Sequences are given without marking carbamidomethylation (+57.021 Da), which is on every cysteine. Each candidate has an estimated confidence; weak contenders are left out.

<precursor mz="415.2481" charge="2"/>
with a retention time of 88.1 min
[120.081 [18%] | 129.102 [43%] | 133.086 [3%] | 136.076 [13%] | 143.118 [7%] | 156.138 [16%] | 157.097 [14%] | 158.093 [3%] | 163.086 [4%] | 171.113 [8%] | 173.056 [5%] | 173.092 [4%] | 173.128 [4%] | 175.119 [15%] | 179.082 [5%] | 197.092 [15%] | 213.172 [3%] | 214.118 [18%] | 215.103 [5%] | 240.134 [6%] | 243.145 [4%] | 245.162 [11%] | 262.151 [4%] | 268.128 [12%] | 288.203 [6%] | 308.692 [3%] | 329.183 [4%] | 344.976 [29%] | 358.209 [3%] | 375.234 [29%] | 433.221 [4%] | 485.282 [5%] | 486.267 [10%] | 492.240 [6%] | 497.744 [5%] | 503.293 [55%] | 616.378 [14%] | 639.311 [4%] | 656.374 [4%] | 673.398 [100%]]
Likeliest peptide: [Carbamyl]-LGLQSLR 90%
Elemental formula: C35H64N12O11 | Calculated monoisotopic mass: 828.4818 Da | Cleavages seen: 6 of 6 | Protein match: ADP-ribosylation factor 4 (ARF4, P18085) | Location: 143-149 | Precursor neutral mass: 828.482 Da | Stretches of unproven order: none
Peak labels:
[120.081 [18%] n/a | 129.102 [43%] a1 | 133.086 [3%] n/a | 136.076 [13%] n/a | 143.118 [7%] internal GL-CO | 156.138 [16%] n/a | 157.097 [14%] b1 | 158.093 [3%] y1-NH3 | 163.086 [4%] n/a | 171.113 [8%] internal GL | 173.056 [5%] n/a | 173.092 [4%] n/a | 173.128 [4%] n/a | 175.119 [15%] y1 | 179.082 [5%] n/a | 197.092 [15%] n/a | 213.172 [3%] n/a | 214.118 [18%] b2 | 215.103 [5%] n/a | 240.134 [6%] n/a | 243.145 [4%] y4-H2O^2 | 245.162 [11%] n/a | 262.151 [4%] n/a | 268.128 [12%] n/a | 288.203 [6%] y2 | 308.692 [3%] y5^2 | 329.183 [4%] internal LQS | 344.976 [29%] n/a | 358.209 [3%] y3-NH3 | 375.234 [29%] y3 | 433.221 [4%] n/a | 485.282 [5%] y4-H2O | 486.267 [10%] y4-NH3 | 492.240 [6%] n/a | 497.744 [5%] n/a | 503.293 [55%] y4 | 616.378 [14%] y5 | 639.311 [4%] n/a | 656.374 [4%] y6-NH3 | 673.398 [100%] y6]

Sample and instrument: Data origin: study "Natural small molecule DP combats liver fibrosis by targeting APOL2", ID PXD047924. Source species: Homo sapiens. Recorded for this sample: strain: LX-2; material: hepatic stellate cells (live-cell labeling); comparison: 10 µM DP-PT probe versus no-probe control. The protease here was trypsin. Tandem mass spectra were obtained on Q Exactive by means of HCD fragmentation.